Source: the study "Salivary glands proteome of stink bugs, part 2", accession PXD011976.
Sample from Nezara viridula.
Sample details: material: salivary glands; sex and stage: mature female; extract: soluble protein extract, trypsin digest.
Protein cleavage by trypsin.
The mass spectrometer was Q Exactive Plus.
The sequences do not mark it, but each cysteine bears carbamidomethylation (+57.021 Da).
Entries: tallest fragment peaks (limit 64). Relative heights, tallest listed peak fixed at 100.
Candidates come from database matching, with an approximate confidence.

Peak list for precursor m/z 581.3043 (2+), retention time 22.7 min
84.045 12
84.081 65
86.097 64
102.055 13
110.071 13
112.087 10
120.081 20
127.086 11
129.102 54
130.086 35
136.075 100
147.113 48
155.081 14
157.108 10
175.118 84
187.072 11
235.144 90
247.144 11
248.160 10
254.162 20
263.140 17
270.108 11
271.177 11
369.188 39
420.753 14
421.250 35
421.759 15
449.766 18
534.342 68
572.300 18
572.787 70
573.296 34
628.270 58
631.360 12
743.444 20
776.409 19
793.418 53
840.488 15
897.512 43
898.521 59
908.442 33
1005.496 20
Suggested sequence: RPDGSDVFLR
Match confidence: very high, 99%
Modified residues: none
Calculated monoisotopic mass: 1160.5938 Da
Mass error: +0.2 ppm
Cleavages seen: 5 of 9
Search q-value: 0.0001
Source protein: Cytoplasmic aconitate hydratase (NEZAVI_LOCUS1734, A0A9P0H2T1)
Protein's organism: Nezara viridula
Observed mass: 1160.594 Da
Peak identities:
  175.118 y1
  534.342 y4
  793.418 y7
  908.442 y8
  1005.496 y9
  254.162 b2
  369.188 b3
  628.270 b6
  157.108 y1-H2O
  271.177 y2-NH3
  631.360 y5-H2O
  572.300 precursor-H2O(2+)
  572.787 precursor-NH3(2+)
  247.144 internal VF
  270.108 internal PDG
  86.097 immonium L/I
  112.087 immonium R-NH3
  120.081 immonium F